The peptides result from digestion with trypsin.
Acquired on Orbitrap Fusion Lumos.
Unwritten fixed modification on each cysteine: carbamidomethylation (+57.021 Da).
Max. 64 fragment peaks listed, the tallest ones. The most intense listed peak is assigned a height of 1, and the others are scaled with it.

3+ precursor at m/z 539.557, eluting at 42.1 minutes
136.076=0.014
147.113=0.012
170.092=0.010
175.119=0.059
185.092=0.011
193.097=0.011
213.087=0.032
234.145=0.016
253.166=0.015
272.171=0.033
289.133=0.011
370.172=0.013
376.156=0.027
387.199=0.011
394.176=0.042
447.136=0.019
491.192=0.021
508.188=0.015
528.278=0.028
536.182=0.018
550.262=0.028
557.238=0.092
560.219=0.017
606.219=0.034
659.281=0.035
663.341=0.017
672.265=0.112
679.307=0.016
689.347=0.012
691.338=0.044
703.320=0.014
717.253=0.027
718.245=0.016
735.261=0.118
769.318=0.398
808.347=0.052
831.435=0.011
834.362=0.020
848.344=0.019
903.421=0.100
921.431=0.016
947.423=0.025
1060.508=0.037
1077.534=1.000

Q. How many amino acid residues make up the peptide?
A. Its length is 13 residues.

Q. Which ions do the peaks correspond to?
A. 147.113 (y1 +K) | 234.145 (y2 +S) | 394.176 (y3 +C) | 557.238 (y4 +Y) | 672.265 (y5 +D) | 769.318 (y6 +P) | 289.133 (b2 +CK) | 491.192 (b4 +SD) | 606.219 (b5 +D) | 735.261 (b6 +E) | 848.344 (b7 +L) | 376.156 (y6-H2O²⁺) | 717.253 (b6-H2O) | 447.136 (SDDE internal) | 536.182 (PDYC internal) | 136.076 (Y immonium)

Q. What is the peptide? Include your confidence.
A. CKSDDELPDYCSK, high, 99%

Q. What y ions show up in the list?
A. y1, y2, y3, y4, y5 and y6.